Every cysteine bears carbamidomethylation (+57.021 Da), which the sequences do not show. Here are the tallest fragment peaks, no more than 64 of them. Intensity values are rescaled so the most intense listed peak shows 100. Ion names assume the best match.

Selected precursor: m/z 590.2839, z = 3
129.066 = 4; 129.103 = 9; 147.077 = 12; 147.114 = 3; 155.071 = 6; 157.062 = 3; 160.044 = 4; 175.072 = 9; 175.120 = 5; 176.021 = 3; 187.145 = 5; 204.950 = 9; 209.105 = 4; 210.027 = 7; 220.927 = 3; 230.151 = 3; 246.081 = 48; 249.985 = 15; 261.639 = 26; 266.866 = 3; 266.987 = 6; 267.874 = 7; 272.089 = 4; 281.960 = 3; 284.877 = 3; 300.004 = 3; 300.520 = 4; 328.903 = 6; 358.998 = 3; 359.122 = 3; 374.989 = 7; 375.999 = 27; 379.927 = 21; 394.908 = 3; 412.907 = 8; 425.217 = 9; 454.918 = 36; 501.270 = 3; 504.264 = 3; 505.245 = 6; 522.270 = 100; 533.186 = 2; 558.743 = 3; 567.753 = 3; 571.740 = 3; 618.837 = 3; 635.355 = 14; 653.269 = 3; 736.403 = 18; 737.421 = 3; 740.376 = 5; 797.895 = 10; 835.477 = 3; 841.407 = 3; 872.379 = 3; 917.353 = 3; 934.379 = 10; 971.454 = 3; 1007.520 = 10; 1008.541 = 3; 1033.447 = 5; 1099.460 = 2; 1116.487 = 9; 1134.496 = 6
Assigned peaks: y1 (175.120); y3 (425.217); y4 (522.270); y4^2 (261.639); y5 (635.355); y6 (736.403); y7 (835.477); y9 (1007.520); y9^2 (504.264); y11^2 (618.837); y13^2 (740.376); y14^2 (797.895); y15^2 (841.407); b2 (175.072); b5 (533.186); b9 (934.379); b10 (1033.447); b11 (1134.496); b11^2 (567.753); y4-NH3 (505.245); b2-H2O (157.062); b3-H2O (272.089); b9-NH3 (917.353); b11-H2O (1116.487); b11-H2O^2 (558.743); a2 (147.077); internal TK (230.151); internal DNE (359.122)
Peptide call: SSDNETKGDVTLPSYR
Posterior probability: 0.99
Formula: C73H117N21O30
Calculated mass: 1767.8275 Da
Precursor mass error: +1.3 ppm
Matched intensity: 50%
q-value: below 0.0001
Observed mass: 1767.830 Da

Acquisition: Digested with trypsin. Instrument = Q Exactive.